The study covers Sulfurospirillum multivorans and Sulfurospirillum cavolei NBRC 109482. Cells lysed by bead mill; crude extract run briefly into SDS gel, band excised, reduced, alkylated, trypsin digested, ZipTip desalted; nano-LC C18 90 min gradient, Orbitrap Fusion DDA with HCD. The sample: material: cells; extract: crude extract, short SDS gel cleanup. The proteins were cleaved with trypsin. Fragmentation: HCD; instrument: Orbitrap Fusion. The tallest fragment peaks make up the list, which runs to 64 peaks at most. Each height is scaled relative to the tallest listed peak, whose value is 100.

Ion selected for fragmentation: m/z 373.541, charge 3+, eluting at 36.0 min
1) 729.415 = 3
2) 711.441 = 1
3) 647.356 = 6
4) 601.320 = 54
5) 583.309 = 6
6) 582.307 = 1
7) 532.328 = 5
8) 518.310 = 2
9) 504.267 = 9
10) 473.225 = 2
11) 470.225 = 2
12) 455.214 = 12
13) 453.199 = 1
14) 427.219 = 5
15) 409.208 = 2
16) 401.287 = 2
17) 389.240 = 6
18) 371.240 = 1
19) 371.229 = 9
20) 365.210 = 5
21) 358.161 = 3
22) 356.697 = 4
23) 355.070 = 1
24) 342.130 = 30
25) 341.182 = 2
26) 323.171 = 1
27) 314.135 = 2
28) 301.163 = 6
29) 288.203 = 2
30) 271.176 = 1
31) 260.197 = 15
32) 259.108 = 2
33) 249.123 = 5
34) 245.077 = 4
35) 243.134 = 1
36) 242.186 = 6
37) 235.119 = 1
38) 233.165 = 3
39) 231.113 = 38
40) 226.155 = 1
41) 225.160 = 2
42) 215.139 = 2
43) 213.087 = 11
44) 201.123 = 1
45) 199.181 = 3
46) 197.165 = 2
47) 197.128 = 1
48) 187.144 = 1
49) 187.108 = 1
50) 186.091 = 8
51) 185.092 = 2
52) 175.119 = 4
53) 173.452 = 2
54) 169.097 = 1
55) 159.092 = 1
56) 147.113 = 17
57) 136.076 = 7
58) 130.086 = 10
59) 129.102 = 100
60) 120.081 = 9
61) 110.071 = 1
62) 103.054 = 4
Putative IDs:
- EFLKPDELK (confidence 99%)
Formula: C52H83N11O16 | Calculated monoisotopic mass: 1117.6019 Da | Explained intensity: 70% | Backbone bonds with an ion: 6 of 8 | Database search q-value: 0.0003 | From protein: DNA topoisomerase 1 (top1, A0AA86AP95) | Protein positions: 361-369 | Organism: Sulfurospirillum multivorans | Observed mass: 1117.601 Da | Residues the ladder does not order: E1-L3
Labelled peaks:
120.081 → imm(F)
129.102 → y_1-H2O
130.086 → y_1-NH3
147.113 → y_1
242.186 → y_2-H2O
249.123 → a_2
259.108 → b_2-H2O
260.197 → y_2
301.163 → y_5²⁺
341.182 → KPD internal
342.130 → PDE internal
356.697 → y_6-NH3²⁺
358.161 → DEL internal
365.210 → y_6²⁺
371.229 → y_3-H2O
389.240 → y_3
455.214 → PDEL internal
470.225 → KPDE internal
504.267 → y_4
583.309 → y_5-H2O
601.320 → y_5
729.415 → y_6